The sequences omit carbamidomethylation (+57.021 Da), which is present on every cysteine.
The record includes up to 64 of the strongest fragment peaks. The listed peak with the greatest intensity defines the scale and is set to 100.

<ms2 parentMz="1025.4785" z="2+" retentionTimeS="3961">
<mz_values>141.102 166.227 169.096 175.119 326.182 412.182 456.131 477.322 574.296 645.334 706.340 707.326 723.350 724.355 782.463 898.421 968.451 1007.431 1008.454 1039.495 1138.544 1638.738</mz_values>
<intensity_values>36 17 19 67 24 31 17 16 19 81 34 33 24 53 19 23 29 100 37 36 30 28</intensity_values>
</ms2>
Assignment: PAQDGGDEAAVAAHDAGSSPAR
Posterior probability: 0.90
PTMs: none | Formula: C82H128N28O34 | Monoisotopic mass: 2048.9148 Da | Error: +13.5 ppm | Intensity explained: 52% | Bond coverage: 8 of 21 | Protein's organism: Chlamydomonas reinhardtii | Specificity: one end was not made by the enzyme | Order not fixed by the main ion series: P1-A2, Q3-D4, G5-A10, A13-D15, G17-A21
Peak assignments: 175.119: y1, 574.296: y6, 645.334: y7, 968.451: y10, 1039.495: y11, 1138.544: y12, 1638.738: y18, 169.096: b2, 412.182: b4, 326.182: y3-NH3, 141.102: a2

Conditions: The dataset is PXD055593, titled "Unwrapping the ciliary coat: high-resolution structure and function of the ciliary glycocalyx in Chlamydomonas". The sample originates from Chlamydomonas reinhardtii. Digestion: trypsin. MS/MS on Q Exactive HF, fragmentation by HCD.